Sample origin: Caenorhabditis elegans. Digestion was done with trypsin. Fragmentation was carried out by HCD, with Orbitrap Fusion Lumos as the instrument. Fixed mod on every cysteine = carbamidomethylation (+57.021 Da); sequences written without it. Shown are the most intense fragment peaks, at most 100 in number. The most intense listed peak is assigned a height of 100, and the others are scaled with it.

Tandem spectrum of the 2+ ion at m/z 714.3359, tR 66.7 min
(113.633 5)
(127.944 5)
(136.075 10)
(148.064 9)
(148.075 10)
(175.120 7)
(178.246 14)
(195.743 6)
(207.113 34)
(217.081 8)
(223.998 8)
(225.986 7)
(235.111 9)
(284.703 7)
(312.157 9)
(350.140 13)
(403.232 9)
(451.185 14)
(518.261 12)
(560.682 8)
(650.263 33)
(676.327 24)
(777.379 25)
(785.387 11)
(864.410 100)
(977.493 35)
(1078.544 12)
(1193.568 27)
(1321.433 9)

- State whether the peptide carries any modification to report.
  No, nothing to report.

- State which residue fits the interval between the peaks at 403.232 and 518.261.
  Observed 115.029, residue mass 115.027, matched to aspartate (D).

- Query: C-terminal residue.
  Arginine, written R.

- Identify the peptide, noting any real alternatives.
  AYDTLSTGTDVER
ID confidence: confident, 99%

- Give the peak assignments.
  136.075: Y immonium, 175.120: y1, 207.113: a2, 235.111: b2, 350.140: b3, 403.232: y3, 451.185: b4, 518.261: y4, 676.327: y6, 777.379: y7, 864.410: y8, 977.493: y9, 1078.544: y10, 1193.568: y11